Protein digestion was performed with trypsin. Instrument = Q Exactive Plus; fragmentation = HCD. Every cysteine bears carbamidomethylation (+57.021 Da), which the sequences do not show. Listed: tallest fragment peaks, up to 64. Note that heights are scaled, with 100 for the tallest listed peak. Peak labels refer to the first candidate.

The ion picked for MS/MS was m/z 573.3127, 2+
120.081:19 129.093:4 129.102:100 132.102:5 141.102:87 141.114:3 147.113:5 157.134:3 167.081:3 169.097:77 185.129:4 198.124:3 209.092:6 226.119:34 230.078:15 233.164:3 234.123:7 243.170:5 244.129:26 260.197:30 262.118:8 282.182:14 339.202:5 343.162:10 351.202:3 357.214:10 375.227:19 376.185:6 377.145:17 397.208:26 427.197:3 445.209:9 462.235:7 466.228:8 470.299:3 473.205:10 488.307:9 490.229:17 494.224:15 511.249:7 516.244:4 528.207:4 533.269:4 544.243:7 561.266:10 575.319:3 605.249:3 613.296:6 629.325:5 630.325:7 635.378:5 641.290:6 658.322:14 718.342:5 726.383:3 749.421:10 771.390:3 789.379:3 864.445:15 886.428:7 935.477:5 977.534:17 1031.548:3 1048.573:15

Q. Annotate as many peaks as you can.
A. y_1 (132.102); y_2 (260.197); y_3 (375.227); y_4 (488.307); y_5 (635.378); y_6 (749.421); y_7 (864.445); y_8 (977.534); y_9 (1048.573); b_2 (169.097); b_3 (282.182); b_4 (397.208); b_5 (511.249); b_6 (658.322); b_8 (886.428); y_2-NH3 (243.170); y_3-H2O (357.214); y_4-H2O (470.299); y_9-NH3 (1031.548); b_5-NH3 (494.224); b_6-NH3 (641.290); a_2 (141.102); a_6 (630.325); internal AL-CO (157.134); internal AL (185.129); internal DN (230.078); internal NF-CO (234.123); internal DK (244.129); internal NF (262.118); internal LDN (343.162); internal FLD (376.185); internal DNF (377.145); internal LDNF (490.229); Imm-F (120.081)

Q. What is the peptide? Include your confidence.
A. PALDNFLDKL, 99%

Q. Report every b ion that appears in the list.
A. b2, b3, b4, b5, b6 and b8.